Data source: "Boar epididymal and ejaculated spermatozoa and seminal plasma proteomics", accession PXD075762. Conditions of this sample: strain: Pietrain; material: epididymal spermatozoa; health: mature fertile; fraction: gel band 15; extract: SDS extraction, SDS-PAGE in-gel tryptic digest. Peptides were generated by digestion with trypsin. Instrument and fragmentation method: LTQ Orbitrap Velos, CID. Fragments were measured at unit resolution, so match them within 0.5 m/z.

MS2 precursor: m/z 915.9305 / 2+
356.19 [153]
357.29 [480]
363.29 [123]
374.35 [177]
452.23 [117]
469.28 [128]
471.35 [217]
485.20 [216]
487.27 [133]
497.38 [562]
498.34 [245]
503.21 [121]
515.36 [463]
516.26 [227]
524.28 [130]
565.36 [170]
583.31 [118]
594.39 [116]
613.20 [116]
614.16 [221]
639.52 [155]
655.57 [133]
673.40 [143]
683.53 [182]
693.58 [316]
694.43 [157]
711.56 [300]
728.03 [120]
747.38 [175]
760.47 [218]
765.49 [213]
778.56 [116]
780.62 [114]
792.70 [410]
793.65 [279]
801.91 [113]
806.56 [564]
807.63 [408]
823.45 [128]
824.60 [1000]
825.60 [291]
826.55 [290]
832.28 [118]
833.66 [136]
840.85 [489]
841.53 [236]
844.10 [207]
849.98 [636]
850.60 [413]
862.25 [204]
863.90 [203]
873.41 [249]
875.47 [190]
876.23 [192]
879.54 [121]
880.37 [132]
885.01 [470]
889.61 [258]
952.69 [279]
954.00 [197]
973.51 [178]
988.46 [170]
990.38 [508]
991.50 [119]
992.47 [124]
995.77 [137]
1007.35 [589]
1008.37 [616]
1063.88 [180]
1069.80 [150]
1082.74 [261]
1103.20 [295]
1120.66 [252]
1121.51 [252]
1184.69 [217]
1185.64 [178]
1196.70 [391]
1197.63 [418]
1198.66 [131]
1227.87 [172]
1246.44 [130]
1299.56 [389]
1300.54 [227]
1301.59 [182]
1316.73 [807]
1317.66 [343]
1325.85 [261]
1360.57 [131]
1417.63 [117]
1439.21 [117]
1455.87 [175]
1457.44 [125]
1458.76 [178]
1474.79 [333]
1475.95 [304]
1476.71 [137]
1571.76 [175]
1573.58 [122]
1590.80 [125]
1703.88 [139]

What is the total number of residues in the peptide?
16 residues long.

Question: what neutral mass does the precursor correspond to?
Taking the proton mass 1.00728 off the m/z and then multiplying by 2 gives 1829.846 Da.

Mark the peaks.
1007.35 = y8 | 1120.66 = y9 | 1316.73 = y11 | 1417.63 = y12 | 1474.79 = y13 | 357.29 = b3 | 515.36 = b5 | 711.56 = b7 | 824.60 = b8 | 952.69 = b9 | 1196.70 = b11 | 1325.85 = b12 | 792.70 = b14 2+ | 849.98 = b15 2+ | 1571.76 = y14-H2O | 497.38 = b5-H2O | 594.39 = b6-H2O | 806.56 = b8-H2O | 487.27 = a5 | 683.53 = a7 | 825.60 = b8 M+1 | 1317.66 = y11 M+1 | 1475.95 = y13 M+1

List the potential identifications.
{"KLDGTPVIKEDEEEDN": "99%"}

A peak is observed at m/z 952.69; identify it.
The peak at m/z 952.69 is b9: the first 9 residues (KLDGTPVIK), charge 1+.

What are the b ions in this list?
b3, b5, b7, b8, b9, b11, b12, b14 and b15.